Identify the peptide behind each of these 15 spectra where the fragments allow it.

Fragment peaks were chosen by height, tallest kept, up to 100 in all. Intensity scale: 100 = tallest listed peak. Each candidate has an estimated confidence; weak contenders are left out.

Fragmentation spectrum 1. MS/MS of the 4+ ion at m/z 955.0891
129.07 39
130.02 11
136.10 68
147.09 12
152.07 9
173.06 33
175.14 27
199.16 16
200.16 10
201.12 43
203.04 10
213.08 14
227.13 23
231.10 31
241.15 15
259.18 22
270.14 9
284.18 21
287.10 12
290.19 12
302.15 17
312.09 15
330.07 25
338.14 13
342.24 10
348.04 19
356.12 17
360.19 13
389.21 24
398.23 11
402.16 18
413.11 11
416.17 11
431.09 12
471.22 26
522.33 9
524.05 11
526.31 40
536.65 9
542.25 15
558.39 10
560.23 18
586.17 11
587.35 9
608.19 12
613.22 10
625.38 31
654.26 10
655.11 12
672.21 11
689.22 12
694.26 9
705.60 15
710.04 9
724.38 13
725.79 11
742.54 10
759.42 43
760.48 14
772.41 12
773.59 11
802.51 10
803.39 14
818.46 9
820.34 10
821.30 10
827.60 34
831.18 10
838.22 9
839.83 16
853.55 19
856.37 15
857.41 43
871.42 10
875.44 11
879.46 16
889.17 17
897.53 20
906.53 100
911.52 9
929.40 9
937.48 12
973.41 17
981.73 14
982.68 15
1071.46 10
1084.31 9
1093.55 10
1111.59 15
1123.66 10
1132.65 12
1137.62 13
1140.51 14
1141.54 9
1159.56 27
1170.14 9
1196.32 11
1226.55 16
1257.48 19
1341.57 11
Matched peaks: 147.09: y1; 1071.46: y9; 201.12: b2; 302.15: b3; 431.09: b4; 560.23: b5; 129.07: y1-H2O; 287.10: y3-H3PO4; 416.17: y4-H3PO4; 1140.51: y10-H3PO4; 284.18: b3-H2O; 413.11: b4-H2O; 542.25: b5-H2O; 613.22: b6-H2O; 871.42: b8-H2O; 1226.55: b11-H2O; 1341.57: b12-H2O; 173.06: a2; 973.41: y9-H3PO4 or y18-H3PO4^2+; 1141.54: y10-H3PO4 isotope
Ranking:
- AETEEAEEPEEDGEDNAS(+79.97)GSASKHS(+79.97)PTEDDES(+79.97)AK (doubtful, 30%)
- AETEEAEEPEEDGEDNASGS(+79.97)ASKHS(+79.97)PTEDDES(+79.97)AK (doubtful, 20%)
- AETEEAEEPEEDGEDNAS(+79.97)GSASKHS(+79.97)PT(+79.97)EDDESAK (doubtful, 10%)
- AETEEAEEPEEDGEDNAS(+79.97)GSAS(+79.97)KHSPTEDDES(+79.97)AK (doubtful, 5%)
- anything else (doubtful, 35%)
These differ only in where the modification sits.

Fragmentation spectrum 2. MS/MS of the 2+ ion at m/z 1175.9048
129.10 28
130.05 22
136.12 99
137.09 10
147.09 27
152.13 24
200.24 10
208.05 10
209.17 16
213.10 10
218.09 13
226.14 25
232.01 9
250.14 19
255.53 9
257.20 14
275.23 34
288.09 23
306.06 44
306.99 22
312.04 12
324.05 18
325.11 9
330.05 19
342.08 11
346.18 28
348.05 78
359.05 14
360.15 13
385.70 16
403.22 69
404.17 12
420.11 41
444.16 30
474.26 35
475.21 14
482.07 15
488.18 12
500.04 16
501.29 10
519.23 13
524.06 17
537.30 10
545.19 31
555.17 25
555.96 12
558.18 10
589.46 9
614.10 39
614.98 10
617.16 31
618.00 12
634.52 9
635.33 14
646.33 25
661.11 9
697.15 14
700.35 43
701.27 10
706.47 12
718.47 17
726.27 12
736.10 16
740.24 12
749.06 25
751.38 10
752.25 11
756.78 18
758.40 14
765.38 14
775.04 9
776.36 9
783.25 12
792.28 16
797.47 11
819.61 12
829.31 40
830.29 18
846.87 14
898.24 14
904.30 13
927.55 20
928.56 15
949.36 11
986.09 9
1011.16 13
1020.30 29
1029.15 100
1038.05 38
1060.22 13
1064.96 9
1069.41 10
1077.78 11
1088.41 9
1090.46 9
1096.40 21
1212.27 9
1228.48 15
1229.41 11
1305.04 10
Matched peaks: 147.09: y1; 218.09: y2; 275.23: y3; 346.18: y4; 403.22: y5; 474.26: y6; 545.19: y7; 646.33: y8; 1090.46: y12; 359.05: b3; 488.18: b4; 617.16: b5; 129.10: y1-H2O; 342.08: b3-NH3; 700.35: b6-H3PO4; 829.31: b7-H3PO4; 404.17: y5 isotope; 475.21: y6 isotope; 618.00: b5 isotope; 701.27: b6-H3PO4 isotope; 830.29: b7-H3PO4 isotope
Ranking:
- SDREET(+79.97)ES(+79.97)S(+79.97)EGEETAAGAGAK (tentative, 60%)
- SDREETES(+79.97)S(+79.97)EGEET(+79.97)AAGAGAK (doubtful, 30%)
These differ only in where the modification sits.

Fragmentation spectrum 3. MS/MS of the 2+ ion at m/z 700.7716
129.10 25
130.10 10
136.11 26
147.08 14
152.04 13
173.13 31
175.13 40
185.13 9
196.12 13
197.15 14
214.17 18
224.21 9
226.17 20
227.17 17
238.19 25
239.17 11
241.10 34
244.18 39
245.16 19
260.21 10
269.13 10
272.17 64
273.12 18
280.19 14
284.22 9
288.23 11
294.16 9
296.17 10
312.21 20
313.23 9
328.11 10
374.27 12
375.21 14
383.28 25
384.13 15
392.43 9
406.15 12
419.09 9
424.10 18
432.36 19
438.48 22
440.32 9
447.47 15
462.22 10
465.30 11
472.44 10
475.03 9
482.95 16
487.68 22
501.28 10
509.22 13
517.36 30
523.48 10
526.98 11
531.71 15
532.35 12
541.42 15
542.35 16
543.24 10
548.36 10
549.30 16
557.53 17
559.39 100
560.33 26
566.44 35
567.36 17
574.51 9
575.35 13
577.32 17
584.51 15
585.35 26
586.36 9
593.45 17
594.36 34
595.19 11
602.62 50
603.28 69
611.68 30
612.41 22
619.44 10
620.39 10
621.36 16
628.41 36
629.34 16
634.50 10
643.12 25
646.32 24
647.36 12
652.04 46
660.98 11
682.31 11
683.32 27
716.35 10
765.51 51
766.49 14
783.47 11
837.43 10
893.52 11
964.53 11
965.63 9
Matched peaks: 175.13: y1; 288.23: y2; 375.21: y3; 462.22: y4; 559.39: y5; 628.41: y6-H3PO4; 765.51: y7-H3PO4; 893.52: y8-H3PO4; 964.53: y9-H3PO4; 566.44: y10-H3PO4^2+; 241.10: b3-H3PO4; 312.21: b4-H3PO4; 440.32: b5-H3PO4; 577.32: b6-H3PO4; 652.04: p-H3PO4^2+; 560.33: y5 isotope; 629.34: y6-H3PO4 isotope; 766.49: y7-H3PO4 isotope; 965.63: y9-H3PO4 isotope
Ranking:
- GNS(+79.97)AQHS(+79.97)PSSLR (confident, 99%)

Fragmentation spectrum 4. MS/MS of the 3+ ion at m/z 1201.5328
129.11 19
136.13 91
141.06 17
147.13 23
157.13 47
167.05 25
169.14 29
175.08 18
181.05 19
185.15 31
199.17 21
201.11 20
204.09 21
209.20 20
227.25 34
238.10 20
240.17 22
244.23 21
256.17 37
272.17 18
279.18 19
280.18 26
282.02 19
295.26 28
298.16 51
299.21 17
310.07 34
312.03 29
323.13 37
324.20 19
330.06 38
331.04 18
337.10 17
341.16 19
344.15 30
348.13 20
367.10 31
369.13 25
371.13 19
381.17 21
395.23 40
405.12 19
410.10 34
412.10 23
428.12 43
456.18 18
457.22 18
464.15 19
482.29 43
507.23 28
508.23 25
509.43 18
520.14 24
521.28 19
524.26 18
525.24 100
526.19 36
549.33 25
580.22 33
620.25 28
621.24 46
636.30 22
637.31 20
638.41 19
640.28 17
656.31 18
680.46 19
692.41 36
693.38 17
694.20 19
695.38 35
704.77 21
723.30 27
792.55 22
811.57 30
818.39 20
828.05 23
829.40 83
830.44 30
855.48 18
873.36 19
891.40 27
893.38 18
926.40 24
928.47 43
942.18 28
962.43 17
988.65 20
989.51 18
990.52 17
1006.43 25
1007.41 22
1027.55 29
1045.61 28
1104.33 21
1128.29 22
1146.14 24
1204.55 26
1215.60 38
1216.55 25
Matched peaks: 147.13: y1; 405.12: y3; 520.14: y4; 621.24: y5; 692.41: y6; 829.40: y7; 928.47: y8; 1027.55: y9; 1215.60: y11; 792.55: y15^2+; 185.15: b2; 298.16: b3; 580.22: b5; 129.11: y1-H2O; 280.18: b3-H2O; 482.29: b5-H3PO4; 891.40: b9-H3PO4; 1006.43: b10-H3PO4; 1204.55: b12-H3PO4; 157.13: a2; 693.38: y6 isotope; 830.44: y7 isotope; 1216.55: y11 isotope
Ranking:
- SPLS(+79.97)DPPSQDPTPAAT(+79.97)PEAPSAISTVVHATDEEK (doubtful, 30%)
- S(+79.97)PLSDPPSQDPTPAAT(+79.97)PEAPSAISTVVHATDEEK (doubtful, 25%)
- SPLSDPPS(+79.97)QDPTPAAT(+79.97)PEAPSAISTVVHATDEEK (doubtful, 20%)
- SPLSDPPSQDPT(+79.97)PAAT(+79.97)PEAPSAISTVVHATDEEK (doubtful, 10%)
- anything else (doubtful, 15%)
These differ only in where the modification sits.

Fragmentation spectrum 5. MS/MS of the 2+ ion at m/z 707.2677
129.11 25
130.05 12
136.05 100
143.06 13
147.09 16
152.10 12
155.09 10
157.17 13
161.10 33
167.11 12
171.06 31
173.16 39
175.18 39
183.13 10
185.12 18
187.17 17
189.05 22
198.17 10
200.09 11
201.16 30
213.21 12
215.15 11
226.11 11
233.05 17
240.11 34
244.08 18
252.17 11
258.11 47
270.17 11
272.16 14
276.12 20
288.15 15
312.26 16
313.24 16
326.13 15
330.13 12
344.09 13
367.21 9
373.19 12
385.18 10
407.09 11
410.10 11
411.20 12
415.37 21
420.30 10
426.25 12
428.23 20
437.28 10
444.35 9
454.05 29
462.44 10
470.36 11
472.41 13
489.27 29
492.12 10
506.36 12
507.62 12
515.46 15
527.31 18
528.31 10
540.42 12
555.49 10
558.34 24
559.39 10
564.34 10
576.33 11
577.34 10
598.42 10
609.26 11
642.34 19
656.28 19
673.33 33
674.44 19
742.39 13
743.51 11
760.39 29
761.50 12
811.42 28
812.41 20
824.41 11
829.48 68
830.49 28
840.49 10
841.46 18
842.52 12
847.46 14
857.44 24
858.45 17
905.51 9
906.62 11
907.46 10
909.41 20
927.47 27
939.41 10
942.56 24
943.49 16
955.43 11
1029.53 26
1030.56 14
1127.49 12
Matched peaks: 175.18: y1; 288.15: y2; 489.27: y4; 656.28: y5; 189.05: b2; 276.12: b3; 157.17: y1-H2O; 270.17: y2-H2O; 558.34: y5-H3PO4; 673.33: y6-H3PO4; 760.39: y7-H3PO4; 927.47: y8-H3PO4; 1127.49: y10-H3PO4; 171.06: b2-H2O; 258.11: b3-H2O; 161.10: a2; 559.39: y5-H3PO4 isotope; 674.44: y6-H3PO4 isotope; 761.50: y7-H3PO4 isotope
Ranking:
- TSSLS(+79.97)SDS(+79.97)SNLR (tentative, 45%)
- TSS(+79.97)LSSDS(+79.97)SNLR (doubtful, 25%)
- TSSLS(+79.97)S(+79.97)DSSNLR (doubtful, 10%)
- TSSLSS(+79.97)DS(+79.97)SNLR (doubtful, 5%)
- anything else (doubtful, 15%)
These differ only in where the modification sits.

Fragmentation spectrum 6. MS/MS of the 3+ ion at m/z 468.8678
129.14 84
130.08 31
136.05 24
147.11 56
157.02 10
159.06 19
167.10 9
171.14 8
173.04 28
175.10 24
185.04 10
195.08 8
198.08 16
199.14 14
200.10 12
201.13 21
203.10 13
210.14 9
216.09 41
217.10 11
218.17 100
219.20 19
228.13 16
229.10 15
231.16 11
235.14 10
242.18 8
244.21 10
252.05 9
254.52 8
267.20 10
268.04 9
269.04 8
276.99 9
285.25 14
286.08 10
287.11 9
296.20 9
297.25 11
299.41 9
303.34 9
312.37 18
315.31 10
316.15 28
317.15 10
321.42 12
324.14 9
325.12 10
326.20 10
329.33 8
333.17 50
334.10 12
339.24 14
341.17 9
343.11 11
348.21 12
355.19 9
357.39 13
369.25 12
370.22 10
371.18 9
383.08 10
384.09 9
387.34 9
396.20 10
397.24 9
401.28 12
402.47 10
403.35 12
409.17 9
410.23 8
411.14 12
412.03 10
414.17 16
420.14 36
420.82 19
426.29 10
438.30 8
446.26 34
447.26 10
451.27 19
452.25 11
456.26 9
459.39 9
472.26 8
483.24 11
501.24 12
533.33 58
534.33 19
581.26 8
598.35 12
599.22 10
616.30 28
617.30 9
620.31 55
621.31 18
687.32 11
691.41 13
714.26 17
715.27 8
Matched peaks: 147.11: y1; 218.17: y2; 333.17: y3; 446.26: y4; 533.33: y5; 620.31: y6; 691.41: y7; 216.09: b2; 383.08: b3; 714.26: b6; 129.14: y1-H2O; 198.08: b2-H2O; 414.17: b4-H3PO4; 501.24: b5-H3PO4; 616.30: b6-H3PO4; 687.32: b7-H3PO4; 534.33: y5 isotope; 617.30: b6-H3PO4 isotope; 621.31: y6 isotope; 715.27: b6 isotope
Ranking:
- SKS(+79.97)ESDASSLDAK (leaning, 75%)
- SKSES(+79.97)DASSLDAK (doubtful, 20%)
- S(+79.97)KSESDASSLDAK (doubtful, 5%)
These differ only in where the modification sits.

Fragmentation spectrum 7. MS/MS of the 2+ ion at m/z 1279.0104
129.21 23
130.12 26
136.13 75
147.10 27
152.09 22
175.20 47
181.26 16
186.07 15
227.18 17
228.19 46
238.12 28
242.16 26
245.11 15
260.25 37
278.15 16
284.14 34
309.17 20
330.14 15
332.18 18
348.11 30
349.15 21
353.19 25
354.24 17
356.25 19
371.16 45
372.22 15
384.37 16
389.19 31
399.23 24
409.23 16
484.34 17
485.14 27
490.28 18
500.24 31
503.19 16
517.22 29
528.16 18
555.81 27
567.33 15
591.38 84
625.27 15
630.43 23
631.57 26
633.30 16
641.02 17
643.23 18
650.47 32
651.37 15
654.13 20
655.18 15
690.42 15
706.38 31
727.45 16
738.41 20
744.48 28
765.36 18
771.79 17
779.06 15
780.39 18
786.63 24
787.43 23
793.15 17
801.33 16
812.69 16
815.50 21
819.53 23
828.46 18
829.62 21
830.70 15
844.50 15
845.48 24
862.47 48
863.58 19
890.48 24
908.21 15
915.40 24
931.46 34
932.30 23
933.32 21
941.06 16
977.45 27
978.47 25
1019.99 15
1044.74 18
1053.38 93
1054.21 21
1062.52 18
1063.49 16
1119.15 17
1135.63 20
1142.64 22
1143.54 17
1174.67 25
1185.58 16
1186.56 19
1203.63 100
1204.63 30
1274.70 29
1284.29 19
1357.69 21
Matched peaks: no assignments
Ranking: no confident match

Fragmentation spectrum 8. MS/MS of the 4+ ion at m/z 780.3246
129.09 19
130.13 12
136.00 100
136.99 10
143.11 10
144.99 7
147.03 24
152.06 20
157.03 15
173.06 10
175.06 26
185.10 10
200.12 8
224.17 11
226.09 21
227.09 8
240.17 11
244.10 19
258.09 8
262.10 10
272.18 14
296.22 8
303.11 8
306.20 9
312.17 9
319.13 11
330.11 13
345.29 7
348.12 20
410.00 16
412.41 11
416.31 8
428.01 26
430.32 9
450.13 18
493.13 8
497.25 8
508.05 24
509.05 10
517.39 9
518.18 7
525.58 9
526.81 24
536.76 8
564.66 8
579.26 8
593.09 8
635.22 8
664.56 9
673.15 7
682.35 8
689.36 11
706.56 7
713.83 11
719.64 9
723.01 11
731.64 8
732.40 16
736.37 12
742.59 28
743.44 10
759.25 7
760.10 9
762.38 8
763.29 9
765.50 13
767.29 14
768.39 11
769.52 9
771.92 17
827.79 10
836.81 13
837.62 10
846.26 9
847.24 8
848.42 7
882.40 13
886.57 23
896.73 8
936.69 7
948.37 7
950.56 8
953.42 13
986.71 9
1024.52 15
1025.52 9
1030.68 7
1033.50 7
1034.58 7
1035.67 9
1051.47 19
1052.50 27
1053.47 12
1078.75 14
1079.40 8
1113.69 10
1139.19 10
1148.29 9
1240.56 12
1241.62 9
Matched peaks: 319.13: y3; 579.26: y5; 767.29: y7; 882.40: y8; 1024.52: y10; 1240.56: y12; 689.36: y13^2+; 836.81: y16^2+; 886.57: y17^2+; 986.71: y19^2+; 1078.75: y21^2+; 175.06: b2; 129.09: y1-H2O; 759.25: y15-H2O^2+; 157.03: b2-H2O; 1034.58: b22-H3PO4^2+; 147.03: y1 or a2; 244.10: b3-H2O or y2-H2O; 262.10: y2 or b3; 450.13: y4 or b5; 1025.52: y10 isotope; 1241.62: y12 isotope
Ranking:
- SSSSTTASSS(+79.97)PSTVVHSAHSEAADSTEMGDK (doubtful, 35%)
- SSSSTTAS(+79.97)SSPSTVVHSAHSEAADSTEMGDK (doubtful, 10%)
- SSS(+79.97)STTASSSPSTVVHSAHSEAADSTEMGDK (doubtful, 10%)
- SSSS(+79.97)TTASSSPSTVVHSAHSEAADSTEMGDK (doubtful, 10%)
- anything else (doubtful, 35%)
These differ only in where the modification sits.

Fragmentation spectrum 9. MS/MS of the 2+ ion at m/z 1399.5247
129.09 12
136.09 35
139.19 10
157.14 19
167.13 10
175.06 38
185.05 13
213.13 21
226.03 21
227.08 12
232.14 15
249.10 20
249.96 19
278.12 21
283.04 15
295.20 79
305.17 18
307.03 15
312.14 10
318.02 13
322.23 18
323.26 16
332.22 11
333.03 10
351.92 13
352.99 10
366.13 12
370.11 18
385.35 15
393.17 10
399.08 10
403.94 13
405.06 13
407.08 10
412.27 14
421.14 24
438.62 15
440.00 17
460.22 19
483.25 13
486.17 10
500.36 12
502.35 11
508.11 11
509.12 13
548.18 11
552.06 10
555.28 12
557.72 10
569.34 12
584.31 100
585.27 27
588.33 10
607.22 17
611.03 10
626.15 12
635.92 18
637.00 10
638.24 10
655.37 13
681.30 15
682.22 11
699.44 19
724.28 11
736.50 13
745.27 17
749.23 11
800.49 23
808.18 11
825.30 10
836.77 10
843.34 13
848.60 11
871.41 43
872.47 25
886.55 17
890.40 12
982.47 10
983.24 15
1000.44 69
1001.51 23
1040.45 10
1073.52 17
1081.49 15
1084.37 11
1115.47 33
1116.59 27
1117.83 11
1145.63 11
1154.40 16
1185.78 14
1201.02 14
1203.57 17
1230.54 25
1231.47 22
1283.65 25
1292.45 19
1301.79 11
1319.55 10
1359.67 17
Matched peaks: no assignments
Ranking: none found

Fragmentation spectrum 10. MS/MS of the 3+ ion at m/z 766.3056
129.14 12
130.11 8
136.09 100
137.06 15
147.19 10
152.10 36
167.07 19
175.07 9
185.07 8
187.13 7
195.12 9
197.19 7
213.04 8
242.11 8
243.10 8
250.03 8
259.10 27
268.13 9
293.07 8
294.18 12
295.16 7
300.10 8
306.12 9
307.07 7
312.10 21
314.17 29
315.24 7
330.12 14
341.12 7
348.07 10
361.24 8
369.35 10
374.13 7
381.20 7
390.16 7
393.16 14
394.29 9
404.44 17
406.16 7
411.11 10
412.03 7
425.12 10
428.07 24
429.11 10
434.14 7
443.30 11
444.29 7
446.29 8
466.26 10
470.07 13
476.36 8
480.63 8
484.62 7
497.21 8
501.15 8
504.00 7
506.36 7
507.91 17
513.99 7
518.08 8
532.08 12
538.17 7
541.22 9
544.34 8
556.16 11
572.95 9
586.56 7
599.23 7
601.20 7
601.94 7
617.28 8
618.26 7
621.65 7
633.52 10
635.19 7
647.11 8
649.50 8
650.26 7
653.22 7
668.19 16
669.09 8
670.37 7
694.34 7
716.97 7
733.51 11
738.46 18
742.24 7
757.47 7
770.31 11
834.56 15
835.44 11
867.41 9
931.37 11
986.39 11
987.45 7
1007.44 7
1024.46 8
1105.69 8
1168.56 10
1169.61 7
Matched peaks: 175.07: y1; 152.10: y2^2+; 369.35: y6^2+; 834.56: y7; 931.37: y8; 466.26: y8^2+; 541.22: b4; 1168.56: y11-H3PO4; 716.97: y13-H3PO4^2+; 167.07: b2-H3PO4; 314.17: b3-H3PO4; 443.30: y4-H2O or b4-H3PO4; 633.52: y12-H3PO4^2+ or y11^2+
Ranking:
- S(+79.97)PFEIIS(+79.97)PPAS(+79.97)PPEM(+15.99)TGQR (confident, 99%)

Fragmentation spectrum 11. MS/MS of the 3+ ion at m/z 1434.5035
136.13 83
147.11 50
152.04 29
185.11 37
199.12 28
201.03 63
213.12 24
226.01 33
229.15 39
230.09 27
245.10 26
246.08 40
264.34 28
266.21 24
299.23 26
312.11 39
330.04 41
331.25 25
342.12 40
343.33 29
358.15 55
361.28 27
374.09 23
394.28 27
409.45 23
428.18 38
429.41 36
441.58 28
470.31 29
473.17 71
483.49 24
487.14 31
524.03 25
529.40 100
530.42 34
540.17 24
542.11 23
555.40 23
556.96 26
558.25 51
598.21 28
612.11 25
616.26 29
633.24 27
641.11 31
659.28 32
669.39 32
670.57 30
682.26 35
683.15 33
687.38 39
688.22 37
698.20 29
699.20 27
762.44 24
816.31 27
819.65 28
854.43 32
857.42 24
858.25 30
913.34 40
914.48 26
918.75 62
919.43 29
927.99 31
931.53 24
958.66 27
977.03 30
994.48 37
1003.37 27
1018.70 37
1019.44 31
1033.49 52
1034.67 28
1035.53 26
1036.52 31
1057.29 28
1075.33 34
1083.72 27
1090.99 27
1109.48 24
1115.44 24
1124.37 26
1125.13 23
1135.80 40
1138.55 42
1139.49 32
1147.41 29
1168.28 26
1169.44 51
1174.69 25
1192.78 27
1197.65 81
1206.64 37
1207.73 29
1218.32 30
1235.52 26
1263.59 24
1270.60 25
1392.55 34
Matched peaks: no assignments
Ranking: not identified

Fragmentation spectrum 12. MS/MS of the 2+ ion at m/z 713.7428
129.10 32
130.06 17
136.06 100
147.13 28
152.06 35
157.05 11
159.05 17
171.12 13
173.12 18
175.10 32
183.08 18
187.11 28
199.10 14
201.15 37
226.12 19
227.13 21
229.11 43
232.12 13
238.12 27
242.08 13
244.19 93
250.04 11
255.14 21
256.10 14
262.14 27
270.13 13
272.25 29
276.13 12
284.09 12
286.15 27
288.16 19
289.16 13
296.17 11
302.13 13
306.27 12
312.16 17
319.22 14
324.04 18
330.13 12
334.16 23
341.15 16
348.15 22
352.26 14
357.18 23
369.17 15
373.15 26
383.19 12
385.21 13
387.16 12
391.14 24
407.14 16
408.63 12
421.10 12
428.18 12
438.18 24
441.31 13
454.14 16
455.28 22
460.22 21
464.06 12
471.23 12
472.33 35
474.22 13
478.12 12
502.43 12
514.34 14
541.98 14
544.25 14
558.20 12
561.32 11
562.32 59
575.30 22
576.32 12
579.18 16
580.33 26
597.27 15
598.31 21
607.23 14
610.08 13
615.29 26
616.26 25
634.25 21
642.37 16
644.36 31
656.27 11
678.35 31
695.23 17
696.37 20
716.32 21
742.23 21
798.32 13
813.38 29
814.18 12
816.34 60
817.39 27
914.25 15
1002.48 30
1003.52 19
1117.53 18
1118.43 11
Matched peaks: 175.10: y1; 262.14: y2; 391.14: y3; 558.20: y4; 229.11: b2; 286.15: b3; 460.22: y4-H3PO4; 575.30: y5-H3PO4; 742.23: y6-H3PO4; 813.38: y7-H3PO4; 914.25: y8-H3PO4; 201.15: a2; 387.16: a4; 656.27: b7-H3PO4 or y5-NH3; 814.18: y7-H3PO4 isotope
Ranking:
- LDGETAS(+79.97)DS(+79.97)ESR (tentative, 50%)
- LDGETAS(+79.97)DSES(+79.97)R (tentative, 45%)
These differ only in where the modification sits.

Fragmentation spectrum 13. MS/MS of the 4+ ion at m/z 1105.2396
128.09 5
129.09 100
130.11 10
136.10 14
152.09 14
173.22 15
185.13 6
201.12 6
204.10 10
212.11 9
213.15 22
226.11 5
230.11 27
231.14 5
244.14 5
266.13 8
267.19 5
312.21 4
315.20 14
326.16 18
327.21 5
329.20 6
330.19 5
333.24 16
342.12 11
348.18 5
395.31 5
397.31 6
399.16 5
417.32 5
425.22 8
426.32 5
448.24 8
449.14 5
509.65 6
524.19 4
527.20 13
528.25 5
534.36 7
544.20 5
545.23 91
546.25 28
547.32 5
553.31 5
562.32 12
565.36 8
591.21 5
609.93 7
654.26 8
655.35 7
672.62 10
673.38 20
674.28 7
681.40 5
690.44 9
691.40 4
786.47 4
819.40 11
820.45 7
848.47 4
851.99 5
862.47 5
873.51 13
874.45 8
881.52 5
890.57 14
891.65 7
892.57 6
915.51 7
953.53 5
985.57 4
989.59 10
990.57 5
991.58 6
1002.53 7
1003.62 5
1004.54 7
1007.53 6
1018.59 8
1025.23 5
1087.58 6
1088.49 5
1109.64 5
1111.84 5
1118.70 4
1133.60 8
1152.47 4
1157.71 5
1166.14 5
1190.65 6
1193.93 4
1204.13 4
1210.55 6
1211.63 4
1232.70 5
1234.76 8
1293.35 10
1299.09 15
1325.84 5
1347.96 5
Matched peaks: 204.10: y2; 333.24: y3; 448.24: y4; 545.23: y5; 673.38: y6; 786.47: y7; 873.51: y8; 1002.53: y9; 1133.60: y10; 1234.76: y11; 915.51: y16^2+; 1293.35: y33^3+; 201.12: b2; 329.20: b3; 890.57: b8; 1018.59: b9; 129.09: y1-H2O; 315.20: y3-H2O; 527.20: y5-H2O; 312.21: b3-NH3; 173.22: a2; 136.10: immonium Y; 546.25: y5 isotope; 674.28: y6 isotope; 874.45: y8 isotope; 891.65: b8 isotope; 1003.62: y9 isotope
Ranking:
- VTKPDLVHQEAVDKEESYES(+79.97)S(+79.97)GEHESLTMESLKPDEGK (doubtful, 20%)
- VTKPDLVHQEAVDKEESYES(+79.97)SGEHES(+79.97)LTMESLKPDEGK (doubtful, 15%)
- VTKPDLVHQEAVDKEESYESS(+79.97)GEHES(+79.97)LTMESLKPDEGK (doubtful, 15%)
- VTKPDLVHQEAVDKEES(+79.97)YES(+79.97)SGEHESLTMESLKPDEGK (doubtful, 10%)
- anything else (tentative, 40%)
These differ only in where the modification sits.

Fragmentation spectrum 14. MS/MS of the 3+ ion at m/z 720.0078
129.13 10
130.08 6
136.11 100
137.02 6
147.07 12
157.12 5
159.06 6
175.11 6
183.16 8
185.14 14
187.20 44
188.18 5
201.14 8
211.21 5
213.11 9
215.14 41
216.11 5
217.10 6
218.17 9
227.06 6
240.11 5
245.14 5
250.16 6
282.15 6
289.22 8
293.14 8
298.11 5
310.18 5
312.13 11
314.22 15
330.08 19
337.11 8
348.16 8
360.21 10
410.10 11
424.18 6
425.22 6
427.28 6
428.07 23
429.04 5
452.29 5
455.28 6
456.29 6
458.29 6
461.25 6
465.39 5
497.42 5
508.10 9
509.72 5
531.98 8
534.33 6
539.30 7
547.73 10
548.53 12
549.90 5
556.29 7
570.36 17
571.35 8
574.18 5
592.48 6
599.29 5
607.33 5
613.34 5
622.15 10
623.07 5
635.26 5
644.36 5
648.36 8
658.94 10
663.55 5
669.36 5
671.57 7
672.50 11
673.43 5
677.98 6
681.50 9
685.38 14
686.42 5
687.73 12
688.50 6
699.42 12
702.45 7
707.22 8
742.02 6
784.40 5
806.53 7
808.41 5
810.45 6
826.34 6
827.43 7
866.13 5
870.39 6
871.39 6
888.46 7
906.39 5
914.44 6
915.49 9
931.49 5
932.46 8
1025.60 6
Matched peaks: 147.07: y1; 218.17: y2; 289.22: y3; 360.21: y4; 570.36: y6; 699.42: y7; 827.43: y8; 1025.60: y10; 215.14: b2; 314.22: b3; 427.28: b4; 129.13: y1-H2O; 201.14: y2-NH3; 455.28: y5-H2O; 810.45: y8-NH3; 547.73: y11-H3PO4^2+; 681.50: b13-H3PO4^2+; 187.20: a2; 571.35: y6 isotope
Ranking:
- TLVLSSSPT(+79.97)S(+79.97)PTQEPLAAAK (tentative, 40%)
- TLVLSSS(+79.97)PTS(+79.97)PTQEPLAAAK (doubtful, 25%)
- TLVLS(+79.97)SSPTS(+79.97)PTQEPLAAAK (doubtful, 5%)
- TLVLSS(+79.97)SPTS(+79.97)PTQEPLAAAK (doubtful, 5%)
- anything else (doubtful, 25%)
These differ only in where the modification sits.

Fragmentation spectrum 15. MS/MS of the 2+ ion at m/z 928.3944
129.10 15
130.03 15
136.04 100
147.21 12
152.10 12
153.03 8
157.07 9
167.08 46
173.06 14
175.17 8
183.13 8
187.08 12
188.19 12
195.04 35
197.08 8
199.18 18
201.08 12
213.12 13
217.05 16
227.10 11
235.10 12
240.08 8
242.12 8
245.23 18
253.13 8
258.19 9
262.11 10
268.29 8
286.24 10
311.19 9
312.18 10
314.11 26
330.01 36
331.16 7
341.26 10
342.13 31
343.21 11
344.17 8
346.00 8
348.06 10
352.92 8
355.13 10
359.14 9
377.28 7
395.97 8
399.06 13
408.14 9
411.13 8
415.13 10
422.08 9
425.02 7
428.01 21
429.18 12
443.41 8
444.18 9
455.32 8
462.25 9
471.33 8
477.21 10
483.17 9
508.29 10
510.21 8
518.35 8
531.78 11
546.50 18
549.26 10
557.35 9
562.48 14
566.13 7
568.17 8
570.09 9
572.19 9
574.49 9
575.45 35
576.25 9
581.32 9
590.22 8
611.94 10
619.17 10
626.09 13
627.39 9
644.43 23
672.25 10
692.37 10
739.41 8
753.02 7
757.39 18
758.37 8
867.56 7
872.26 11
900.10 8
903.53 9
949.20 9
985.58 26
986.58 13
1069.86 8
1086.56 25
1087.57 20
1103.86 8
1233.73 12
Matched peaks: 147.21: y1; 262.11: y2; 377.28: y3; 575.45: y5; 672.25: b5; 129.10: y1-H2O; 359.14: y3-H2O; 757.39: y7-H3PO4; 985.58: y9-H3PO4; 1086.56: y10-H3PO4; 1233.73: y11-H3PO4; 739.41: y13-H3PO4^2+; 183.13: b2-H3PO4; 903.53: b8-H3PO4; 253.13: a2; 644.43: y6-H3PO4 or a5; 872.26: y8-H3PO4 or y14^2+; 576.25: y5 isotope; 758.37: y7-H3PO4 isotope; 986.58: y9-H3PO4 isotope; 1087.57: y10-H3PO4 isotope
Ranking:
- LS(+79.97)PFFTLDLS(+79.97)PTDDK (confident, 98%)

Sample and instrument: Sample species: Mus musculus. The spectra were recorded on Orbitrap Fusion Lumos. Fragment m/z values are accurate only to about 0.5.